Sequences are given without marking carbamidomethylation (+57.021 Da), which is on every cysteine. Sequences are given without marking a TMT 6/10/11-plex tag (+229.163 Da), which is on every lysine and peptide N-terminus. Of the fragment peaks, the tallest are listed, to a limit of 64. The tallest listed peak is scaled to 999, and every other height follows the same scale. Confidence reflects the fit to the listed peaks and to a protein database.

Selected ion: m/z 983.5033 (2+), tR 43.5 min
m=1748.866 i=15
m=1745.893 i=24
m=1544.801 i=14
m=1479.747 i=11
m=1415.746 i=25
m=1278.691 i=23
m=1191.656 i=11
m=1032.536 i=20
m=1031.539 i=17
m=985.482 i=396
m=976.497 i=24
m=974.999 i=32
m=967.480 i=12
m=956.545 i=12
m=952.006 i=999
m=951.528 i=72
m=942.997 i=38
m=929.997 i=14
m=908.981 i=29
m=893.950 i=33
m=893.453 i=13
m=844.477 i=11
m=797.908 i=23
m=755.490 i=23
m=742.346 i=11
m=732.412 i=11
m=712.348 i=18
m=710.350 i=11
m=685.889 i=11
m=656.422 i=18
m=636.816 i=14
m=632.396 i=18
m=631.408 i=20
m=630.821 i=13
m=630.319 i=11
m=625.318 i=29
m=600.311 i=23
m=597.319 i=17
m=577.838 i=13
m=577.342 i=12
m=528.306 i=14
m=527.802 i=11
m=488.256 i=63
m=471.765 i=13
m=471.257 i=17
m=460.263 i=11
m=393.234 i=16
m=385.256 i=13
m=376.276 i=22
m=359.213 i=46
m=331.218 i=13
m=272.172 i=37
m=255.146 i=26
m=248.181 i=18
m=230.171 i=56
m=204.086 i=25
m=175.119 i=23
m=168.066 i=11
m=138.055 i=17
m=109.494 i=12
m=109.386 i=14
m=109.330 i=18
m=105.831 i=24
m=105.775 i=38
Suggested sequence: EEHSFTVM[Oxidation]EFVLPR
Estimated probability: 90%
Runners-up: none in contention
Modified residues: oxidation on M8; Chemical formula: C86[13C]4H137N20[15N]O26S; Theoretical neutral mass: 1964.9869 Da; Precursor mass error: +2.6 ppm; Share of listed intensity explained: 13%; Backbone bonds with an ion: 7 of 13; Measured neutral mass: 1964.992 Da; Order not shown by the fragments: F5-V11
Peak identities: 488.26 -> b(2) | 230.17 -> whole tag | 359.21 -> b(1) | 272.17 -> y(2) | 625.32 -> b(3) | 255.15 -> y(2)-NH3 | 175.12 -> y(1) | 712.35 -> b(4) | 597.32 -> a(3) | 385.26 -> y(3) | 331.22 -> a(1) | 460.26 -> a(2)

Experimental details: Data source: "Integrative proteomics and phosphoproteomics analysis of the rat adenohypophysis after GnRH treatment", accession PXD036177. Organism: Rattus norvegicus. Recorded for this sample: material: adenohypophysis; multiplexed conditions: negative control and GnRH (gonadorelin) treated. Enzymatic digestion was performed using trypsin. Fragmentation: HCD; instrument: Q Exactive HF.